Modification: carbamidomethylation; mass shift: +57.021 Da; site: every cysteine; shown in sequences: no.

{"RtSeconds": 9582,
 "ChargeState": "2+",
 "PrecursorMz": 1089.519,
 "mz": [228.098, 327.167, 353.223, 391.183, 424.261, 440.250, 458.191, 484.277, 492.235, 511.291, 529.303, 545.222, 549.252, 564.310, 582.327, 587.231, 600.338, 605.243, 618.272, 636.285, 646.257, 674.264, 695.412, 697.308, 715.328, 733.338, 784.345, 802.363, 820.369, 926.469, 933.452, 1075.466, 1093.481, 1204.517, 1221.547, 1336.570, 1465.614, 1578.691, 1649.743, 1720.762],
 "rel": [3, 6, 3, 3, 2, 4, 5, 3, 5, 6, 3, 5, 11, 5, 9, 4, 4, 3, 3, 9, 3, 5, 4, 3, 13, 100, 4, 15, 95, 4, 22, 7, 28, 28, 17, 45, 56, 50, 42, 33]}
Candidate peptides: {"GTSVLAALEDQCISPSGTDEK": "99%"}
Elemental formula: C89H148N24O37S; Matched intensity: 94%; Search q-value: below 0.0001; From protein: Myosin-D (Q9XYF6); Neutral mass: 2177.023 Da; Order not fixed by the main ion series: G1-L5, D19-K21
Fragment annotation: 228.098 = b3-H2O; 327.167 = b4-H2O; 391.183 = y3; 440.250 = b5-H2O; 458.191 = PSGTD internal; 492.235 = y4; 511.291 = b6-H2O; 529.303 = b6; 549.252 = y5; 582.327 = b7-H2O; 587.231 = PSGTDE internal; 600.338 = b7; 618.272 = y6-H2O; 636.285 = y6; 695.412 = b8-H2O; 715.328 = y7-H2O; 733.338 = y7; 802.363 = y8-H2O; 820.369 = y8; 933.452 = y9; 1075.466 = y10-H2O; 1093.481 = y10; 1204.517 = y11-NH3; 1221.547 = y11; 1336.570 = y12; 1465.614 = y13; 1578.691 = y14; 1649.743 = y15; 1720.762 = y16

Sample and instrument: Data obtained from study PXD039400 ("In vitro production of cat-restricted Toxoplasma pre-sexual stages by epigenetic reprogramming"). Species listed for the study: Homo sapiens and Toxoplasma gondii RH. Recorded for this sample: strain: RH AP2XII-1 mAID / AP2XI-2 mAID; material: infected human foreskin fibroblast cells; genotype: AP2XII-1 and AP2XI-2 conditional double knockdown (auxin-inducible degron); treatment: indole-3-acetic acid (AP2 depletion); time: 48 h; medium: DMEM with 10% fetal bovine serum. Proteolytic enzyme: trypsin. Acquisition instrument: Q Exactive HF.